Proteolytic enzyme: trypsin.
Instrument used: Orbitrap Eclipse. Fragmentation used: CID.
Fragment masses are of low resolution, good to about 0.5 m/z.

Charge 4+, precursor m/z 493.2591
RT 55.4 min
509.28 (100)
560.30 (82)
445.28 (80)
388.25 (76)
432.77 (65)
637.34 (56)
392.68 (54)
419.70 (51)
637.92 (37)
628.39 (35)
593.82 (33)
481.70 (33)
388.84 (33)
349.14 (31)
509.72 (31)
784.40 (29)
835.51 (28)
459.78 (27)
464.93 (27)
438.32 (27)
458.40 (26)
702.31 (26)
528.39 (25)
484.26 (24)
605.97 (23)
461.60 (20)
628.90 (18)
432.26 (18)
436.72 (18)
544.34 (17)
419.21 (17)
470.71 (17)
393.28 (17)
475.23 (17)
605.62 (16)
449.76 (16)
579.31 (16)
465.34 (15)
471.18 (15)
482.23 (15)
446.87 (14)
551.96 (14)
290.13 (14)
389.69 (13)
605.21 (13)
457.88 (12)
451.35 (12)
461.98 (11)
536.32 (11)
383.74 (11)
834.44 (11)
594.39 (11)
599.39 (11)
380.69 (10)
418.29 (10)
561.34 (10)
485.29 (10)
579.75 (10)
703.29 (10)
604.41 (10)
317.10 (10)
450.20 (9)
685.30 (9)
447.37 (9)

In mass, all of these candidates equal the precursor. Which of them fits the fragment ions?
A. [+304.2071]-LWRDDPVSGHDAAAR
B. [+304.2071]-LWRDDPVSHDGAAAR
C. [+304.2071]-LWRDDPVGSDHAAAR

Selected: B, [+304.2071]-LWRDDPVSHDGAAAR. Number of matched b and y ions: 16 for A, 20 for B and 14 for C.

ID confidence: very strong, 99%
Fragment annotation: [(317.10, "y3"), (349.14, "y7^2"), (388.25, "y4"), (392.68, "y8^2"), (418.29, "b1"), (438.32, "b4^2"), (445.28, "y5"), (544.34, "b6^2"), (560.30, "y6"), (561.34, "y6 M+1"), (593.82, "b7^2"), (604.41, "b2"), (605.97, "y12^2"), (637.34, "b8^2"), (784.40, "y8")]